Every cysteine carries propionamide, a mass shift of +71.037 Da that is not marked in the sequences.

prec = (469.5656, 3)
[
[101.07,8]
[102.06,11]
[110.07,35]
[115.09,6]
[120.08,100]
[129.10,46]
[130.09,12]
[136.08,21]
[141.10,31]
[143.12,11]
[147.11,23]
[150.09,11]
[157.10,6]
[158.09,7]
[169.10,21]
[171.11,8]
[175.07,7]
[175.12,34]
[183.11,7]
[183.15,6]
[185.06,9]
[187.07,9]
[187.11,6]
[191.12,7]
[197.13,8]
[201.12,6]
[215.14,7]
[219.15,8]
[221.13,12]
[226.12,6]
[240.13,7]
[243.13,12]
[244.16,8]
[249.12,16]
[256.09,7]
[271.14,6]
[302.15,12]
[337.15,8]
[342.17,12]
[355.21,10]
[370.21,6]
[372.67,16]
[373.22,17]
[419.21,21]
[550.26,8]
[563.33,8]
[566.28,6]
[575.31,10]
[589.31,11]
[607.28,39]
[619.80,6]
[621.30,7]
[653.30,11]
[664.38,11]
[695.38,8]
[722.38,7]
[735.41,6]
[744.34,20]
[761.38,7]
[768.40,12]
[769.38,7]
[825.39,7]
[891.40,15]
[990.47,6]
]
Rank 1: PATFVFHGGSGSSR (confidence 99%)
Calculated monoisotopic mass: 1405.6739 Da
Intensity explained: 39%
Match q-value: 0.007
Observed mass: 1405.675 Da
What each peak is:
ion	m/z
F immonium	120.08
y7	607.28
H immonium	110.07
y1	175.12
a2	141.10
b2	169.10
y8	744.34
y8++	372.67
y9	891.40
y6	550.26
y1-NH3	158.09
y10	990.47
y12++	619.80

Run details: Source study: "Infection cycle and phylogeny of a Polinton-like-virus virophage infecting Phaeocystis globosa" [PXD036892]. The sample: method: Q Exactive HF. Proteins were subjected to digestion with trypsin. Acquired with HCD fragmentation.